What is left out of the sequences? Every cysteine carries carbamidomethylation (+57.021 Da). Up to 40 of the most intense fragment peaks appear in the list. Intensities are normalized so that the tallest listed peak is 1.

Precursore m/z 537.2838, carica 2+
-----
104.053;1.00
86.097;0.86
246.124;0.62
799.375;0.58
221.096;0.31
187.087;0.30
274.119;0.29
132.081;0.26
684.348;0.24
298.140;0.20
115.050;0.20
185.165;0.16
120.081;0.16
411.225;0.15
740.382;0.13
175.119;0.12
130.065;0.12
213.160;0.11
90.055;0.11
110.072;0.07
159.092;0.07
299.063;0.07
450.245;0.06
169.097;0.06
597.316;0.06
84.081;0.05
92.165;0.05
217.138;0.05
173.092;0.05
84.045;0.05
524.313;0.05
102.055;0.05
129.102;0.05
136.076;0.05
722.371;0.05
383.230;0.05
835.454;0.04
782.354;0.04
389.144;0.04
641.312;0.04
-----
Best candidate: LVTEPAEIMA (0.90)
Formula: C47H80N10O16S
Calculated monoisotopic mass: 1072.5474 Da
Error: +5.2 ppm
Share of listed intensity explained: 46%
Cleavages seen: 4 of 9
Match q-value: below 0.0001
Organism: Mus musculus
Order not shown by the fragments: L1-V2, T3-E7
Assignments: 84.045 -> imm. E-H2O | 86.097 -> imm. L/I | 90.055 -> y1 | 102.055 -> imm. E | 104.053 -> imm. M | 185.165 -> a2 | 213.160 -> b2 | 221.096 -> y2 | 298.140 -> EPA internal | 411.225 -> PAEI internal | 722.371 -> b7-H2O | 740.382 -> b7 | 835.454 -> b8-H2O
Likely also present: SWDSFFQR/2 at m/z 536.75, with 175.119 -> y1 | 274.119 -> b2 | 389.144 -> b3 | 450.245 -> y3 | 597.316 -> y4 | 684.348 -> y5 | 799.375 -> y6

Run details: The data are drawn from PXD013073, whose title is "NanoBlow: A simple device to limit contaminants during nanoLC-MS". Species sampled: Mus musculus. Sample details: material: brain tryptic digest; dose: 100 ng peptide injected. Digest: trypsin. Instrument = Q Exactive; fragmentation = HCD.